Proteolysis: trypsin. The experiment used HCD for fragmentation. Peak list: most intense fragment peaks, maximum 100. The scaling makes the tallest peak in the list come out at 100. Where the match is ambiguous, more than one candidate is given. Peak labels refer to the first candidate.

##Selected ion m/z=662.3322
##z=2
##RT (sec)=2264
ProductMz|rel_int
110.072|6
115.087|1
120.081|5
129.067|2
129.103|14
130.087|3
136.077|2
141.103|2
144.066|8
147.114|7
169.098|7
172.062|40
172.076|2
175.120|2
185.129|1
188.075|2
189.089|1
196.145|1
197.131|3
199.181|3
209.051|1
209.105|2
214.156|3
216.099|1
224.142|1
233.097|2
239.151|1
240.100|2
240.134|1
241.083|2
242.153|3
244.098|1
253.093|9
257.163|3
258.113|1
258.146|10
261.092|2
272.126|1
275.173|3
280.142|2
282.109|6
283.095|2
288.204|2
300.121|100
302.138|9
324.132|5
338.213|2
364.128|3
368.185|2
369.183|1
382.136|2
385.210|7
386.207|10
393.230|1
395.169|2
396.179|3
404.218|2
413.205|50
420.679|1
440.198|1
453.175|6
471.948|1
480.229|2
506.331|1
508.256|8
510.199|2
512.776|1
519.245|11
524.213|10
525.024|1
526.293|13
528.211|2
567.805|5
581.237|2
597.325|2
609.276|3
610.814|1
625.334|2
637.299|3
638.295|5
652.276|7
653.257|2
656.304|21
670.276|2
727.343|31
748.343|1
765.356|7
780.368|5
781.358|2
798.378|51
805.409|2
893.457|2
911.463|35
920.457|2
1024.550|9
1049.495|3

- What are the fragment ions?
  y1 +K: 147.114
y2 +Q: 275.173
y3 +E: 404.218
y4 +D: 519.245
y5 +H: 656.304
y6 +A: 727.343
y7 +A: 798.378
y8 +L: 911.463
y9 +L: 1024.550
y9 2+: 512.776
b1 +[Acetyl]-E: 172.062
b2 +Q: 300.121
b3 +L: 413.205
b4 +L: 526.293
b5 +A: 597.325
b8 +AHD: 920.457
b9 +E: 1049.495
y1-H2O: 129.103
y1-NH3: 130.087
y2-H2O: 257.163
y2-NH3: 258.146
y3-H2O: 386.207
y5-H2O: 638.295
y7-H2O: 780.368
y7-NH3: 781.358
y8-H2O: 893.457
y10-H2O 2+: 567.805
b2-H2O: 282.109
b2-NH3: 283.095
b3-NH3: 396.179
a1: 144.066
a2: 272.126
a3: 385.210
int. LA: 185.129
int. AH: 209.105
int. QL-CO: 214.156
int. QL: 242.153
int. HD: 253.093
int. AAH: 280.142
int. AHD: 324.132
int. HDE-H2O: 364.128
int. HDE: 382.136
int. LAAH: 393.230
int. AAHD: 395.169
int. AHDE: 453.175
int. HDEQ: 510.199
H immonium: 110.072

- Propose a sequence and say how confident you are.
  {"[Acetyl]-EQLLAAHDEQK": "near certain"}

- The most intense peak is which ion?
  The annotation at m/z 300.121 is b2, which stands for the first 2 residues (EQ), charge 1+.

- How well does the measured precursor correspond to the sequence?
  The deviation from the calculated m/z of 662.3306 is +2.4 ppm.